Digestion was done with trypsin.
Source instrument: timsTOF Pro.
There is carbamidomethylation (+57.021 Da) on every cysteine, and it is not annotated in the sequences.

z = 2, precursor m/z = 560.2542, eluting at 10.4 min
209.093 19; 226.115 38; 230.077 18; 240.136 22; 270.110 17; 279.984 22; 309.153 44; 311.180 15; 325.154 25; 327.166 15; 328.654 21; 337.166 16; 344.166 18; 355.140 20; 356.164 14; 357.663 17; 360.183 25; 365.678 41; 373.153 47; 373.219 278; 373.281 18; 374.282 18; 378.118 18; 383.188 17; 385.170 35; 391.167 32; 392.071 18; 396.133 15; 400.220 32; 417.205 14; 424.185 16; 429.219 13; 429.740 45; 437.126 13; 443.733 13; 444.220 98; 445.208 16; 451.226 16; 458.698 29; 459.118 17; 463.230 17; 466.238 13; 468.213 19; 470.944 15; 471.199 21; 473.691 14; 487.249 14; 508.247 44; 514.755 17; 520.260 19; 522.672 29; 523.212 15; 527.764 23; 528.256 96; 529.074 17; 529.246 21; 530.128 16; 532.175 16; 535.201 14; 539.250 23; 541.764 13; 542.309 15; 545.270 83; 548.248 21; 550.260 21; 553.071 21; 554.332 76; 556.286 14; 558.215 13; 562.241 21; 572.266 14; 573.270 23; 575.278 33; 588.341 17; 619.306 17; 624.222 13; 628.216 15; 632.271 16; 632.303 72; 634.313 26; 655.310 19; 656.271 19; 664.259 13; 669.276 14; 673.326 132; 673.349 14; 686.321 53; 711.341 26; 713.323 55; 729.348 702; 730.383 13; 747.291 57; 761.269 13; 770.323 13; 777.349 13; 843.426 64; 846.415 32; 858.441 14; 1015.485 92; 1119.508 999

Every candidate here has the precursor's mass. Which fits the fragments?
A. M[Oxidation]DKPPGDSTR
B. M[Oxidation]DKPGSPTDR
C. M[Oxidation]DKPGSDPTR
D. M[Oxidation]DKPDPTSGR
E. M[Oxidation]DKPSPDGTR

Candidate C. Matched b and y fragment ions: 4 for A, 6 for B, 8 for C, 4 for D and 5 for E.

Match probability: 0.90
Matched peaks:
- 327.17: b3-CH4SO
- 373.15: b3-H2O
- 373.22: y3
- 391.17: b3
- 429.22: y8++
- 471.20: b4-NH3
- 528.26: prec-CH4SO++
- 575.28: y5
- 632.27: b6
- 632.30: y6
- 711.34: y7-H2O
- 729.35: y7
- 747.29: b7
- 1119.51: prec